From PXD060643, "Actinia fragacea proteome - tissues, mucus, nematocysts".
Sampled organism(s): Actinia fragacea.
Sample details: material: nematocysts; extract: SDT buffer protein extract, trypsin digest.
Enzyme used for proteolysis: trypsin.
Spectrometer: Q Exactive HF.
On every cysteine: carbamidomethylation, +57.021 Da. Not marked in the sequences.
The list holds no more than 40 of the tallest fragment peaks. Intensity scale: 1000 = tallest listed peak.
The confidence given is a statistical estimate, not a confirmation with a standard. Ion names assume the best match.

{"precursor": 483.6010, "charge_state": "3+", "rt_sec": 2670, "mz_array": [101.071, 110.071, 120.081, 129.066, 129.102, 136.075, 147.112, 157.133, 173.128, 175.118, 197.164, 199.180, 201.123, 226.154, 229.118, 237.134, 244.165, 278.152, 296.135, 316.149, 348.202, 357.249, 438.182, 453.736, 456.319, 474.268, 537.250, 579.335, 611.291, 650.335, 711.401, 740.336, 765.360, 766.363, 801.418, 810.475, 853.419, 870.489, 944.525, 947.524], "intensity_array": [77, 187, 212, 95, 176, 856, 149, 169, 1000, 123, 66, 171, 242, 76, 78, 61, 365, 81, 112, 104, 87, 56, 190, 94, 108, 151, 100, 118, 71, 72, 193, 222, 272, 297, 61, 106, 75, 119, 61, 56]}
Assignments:
147.112  y1
244.165  y2
357.249  y3
711.401  y7
810.475  y8
947.524  y9
474.268  y9++
579.335  y11++
129.066  b2
129.102  y1-H2O
226.154  y2-H2O
101.071  a2
348.202  PLH internal
110.071  imm. H
136.075  imm. Y
Top hit: AGYPLHVGPAELPK
Chance of being right: 99%
Alternative assignments: none close
Modified residues: none
Chemical formula: C68H105N17O18
Mass error: -0.8 ppm
Intensity explained: 40%
Bond coverage: 8 of 13
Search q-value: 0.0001
Order not fixed by the main ion series: A1-G2, P4-L5, G8-E11
Likely co-fragmented peptide: SLDLVCMK/2 at m/z 483.24, with b2 201.123, y2 278.152, b3 316.149, y3 438.182, y4 537.250, y5 650.335, y6 765.360